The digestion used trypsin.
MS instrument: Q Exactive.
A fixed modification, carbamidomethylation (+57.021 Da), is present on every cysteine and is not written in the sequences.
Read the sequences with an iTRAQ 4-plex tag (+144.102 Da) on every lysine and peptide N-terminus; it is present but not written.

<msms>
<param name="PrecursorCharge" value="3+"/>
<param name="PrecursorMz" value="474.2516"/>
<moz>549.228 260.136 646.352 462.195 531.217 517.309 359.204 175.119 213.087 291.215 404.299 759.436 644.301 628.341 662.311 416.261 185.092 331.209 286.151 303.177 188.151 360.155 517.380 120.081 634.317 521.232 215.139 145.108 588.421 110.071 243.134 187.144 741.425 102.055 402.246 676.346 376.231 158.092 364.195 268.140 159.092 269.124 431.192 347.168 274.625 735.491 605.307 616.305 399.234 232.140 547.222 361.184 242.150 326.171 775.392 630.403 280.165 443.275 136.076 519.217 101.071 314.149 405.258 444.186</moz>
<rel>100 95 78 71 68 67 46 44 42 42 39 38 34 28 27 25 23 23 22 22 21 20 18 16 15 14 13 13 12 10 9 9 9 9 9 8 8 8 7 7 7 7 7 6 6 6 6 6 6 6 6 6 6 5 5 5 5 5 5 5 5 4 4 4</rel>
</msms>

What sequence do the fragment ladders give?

The neutral mass is 1419.733 Da for the 3+ precursor at m/z 474.2516.

Here is the y series, read from the C-terminus and starting from water plus a proton (19.018):
y1 175.119: +156.101 = R
y2 303.177: +128.058 = Q
y3 416.261: +113.084 = L/I
y4 517.309: +101.048 = T
y5 646.352: +129.043 = E
y6 759.436: +113.084 = L/I
Taking the last y ion from MH+ leaves 661.30 = a stretch that the mass alone does not identify

b series read N-terminus first; origin at a proton (1.007):
b1 260.136: +259.129 = D with the terminal +144.10
b2 347.168: +87.032 = S
b3 462.195: +115.027 = D
b4 549.228: +87.033 = S
b5 662.311: +113.083 = L/I
b6 775.392: +113.081 = L/I

DSDSILETLQR matches; calculated mass 1419.733 Da. These steps cannot tell L from I.

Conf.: confident, 99%
Matched peaks:
549.228 → b(4)
260.136 → b(1)
646.352 → y(5)
462.195 → b(3)
531.217 → b(4)-H2O
517.309 → y(4)
175.119 → y(1)
759.436 → y(6)
644.301 → b(5)-H2O
628.341 → y(5)-H2O
662.311 → b(5)
416.261 → y(3)
286.151 → y(2)-NH3
303.177 → y(2)
634.317 → a(5)
521.232 → a(4)
215.139 → internal TL
145.108 → whole tag
243.134 → internal LE
187.144 → internal TL-CO
741.425 → y(6)-H2O
102.055 → immonium E
158.092 → y(1)-NH3
347.168 → b(2)
399.234 → y(3)-NH3
232.140 → a(1)
242.150 → internal LQ
775.392 → b(6)
101.071 → immonium Q
444.186 → b(3)-H2O